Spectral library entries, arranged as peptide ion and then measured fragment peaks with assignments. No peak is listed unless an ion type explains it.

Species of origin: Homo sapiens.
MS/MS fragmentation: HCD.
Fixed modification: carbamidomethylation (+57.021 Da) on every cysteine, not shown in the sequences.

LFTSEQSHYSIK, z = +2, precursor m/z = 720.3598
120.081	53	F immonium
129.103	13	y1-H2O
136.076	9	Y immonium
147.113	14	y1
233.165	84	a2
260.194	9	y2
261.160	61	b2
362.208	10	b3
510.295	14	y4
581.782	12	y10-NH3²⁺
590.285	24	y10²⁺
647.349	13	y5
711.361	16	p-H2O²⁺
862.437	21	y7
1078.508	46	y9
1179.562	100	y10
Confidence: 99%

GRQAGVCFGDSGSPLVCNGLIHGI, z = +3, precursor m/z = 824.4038
110.072	47	H immonium
120.081	70	F immonium
133.043	30	C(cam) immonium
171.113	12	y2-H2O
183.149	43	internal PL-CO
195.088	11	internal HG
211.144	40	internal PL
251.151	7	internal IH
280.112	18	internal CF-CO
298.177	6	internal SPL
308.106	12	internal CF
310.213	16	internal PLV
320.125	12	internal FGD
326.183	86	y3
413.226	13	b4
439.265	21	y4
470.246	16	b5
480.156	14	internal CFGD
541.323	16	a6
569.315	60	b6
596.829	55	y11²⁺
609.373	20	y6
631.272	12	b13-H2O²⁺
701.349	7	a7
723.414	28	y7
729.347	40	b7
848.421	16	a8
866.419	11	y8-NH3
876.413	23	b8
883.446	86	y8
933.435	21	b9
982.514	74	y9
1048.464	52	b10
1095.597	27	y10
1135.496	14	b11
1192.513	21	b12
1192.651	100	y11
1251.553	39	a13
1261.542	33	b13-H2O
1262.530	22	b13-NH3
1279.547	80	b13
Confidence: 99%